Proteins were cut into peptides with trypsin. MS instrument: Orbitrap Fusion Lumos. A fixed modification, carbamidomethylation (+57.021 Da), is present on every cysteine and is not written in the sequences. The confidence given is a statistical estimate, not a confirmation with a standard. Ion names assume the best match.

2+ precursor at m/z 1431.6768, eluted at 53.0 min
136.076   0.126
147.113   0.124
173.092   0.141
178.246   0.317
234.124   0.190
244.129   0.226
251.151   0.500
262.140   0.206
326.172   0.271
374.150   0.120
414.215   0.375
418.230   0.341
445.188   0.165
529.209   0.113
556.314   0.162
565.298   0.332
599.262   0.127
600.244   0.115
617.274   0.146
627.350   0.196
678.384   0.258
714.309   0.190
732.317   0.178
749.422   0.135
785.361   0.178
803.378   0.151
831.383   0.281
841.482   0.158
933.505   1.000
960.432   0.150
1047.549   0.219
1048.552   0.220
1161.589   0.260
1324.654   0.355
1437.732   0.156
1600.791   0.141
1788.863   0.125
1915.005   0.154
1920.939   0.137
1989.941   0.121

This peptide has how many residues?
A total of 28 residues.

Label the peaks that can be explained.
imm Y: 136.076
y1: 147.113
b2: 173.092
b3: 244.129
y2: 262.140
int(AMGN): 374.150
y4: 418.230
b6-NH3: 529.209
y5: 565.298
b7-H2O: 599.262
b7-NH3: 600.244
b7: 617.274
y6: 678.384
y7: 749.422
b9-H2O: 785.361
b9: 803.378
y9: 933.505
y10: 1047.549
y10 isotope: 1048.552
y11: 1161.589
y12: 1324.654
y13: 1437.732
y14: 1600.791
y16: 1788.863

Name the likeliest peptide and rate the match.
TAAMGNASVAAEGMYLYNNPSALFGVDK [99%]
Probable co-eluting peptide: LHYCSAVESYDYSMTTITLAFYVK (2+), giving b2 251.151, b3 414.215, y4 556.314, y5 627.350, b6 732.317, b7 831.383, y7 841.482, b8 960.432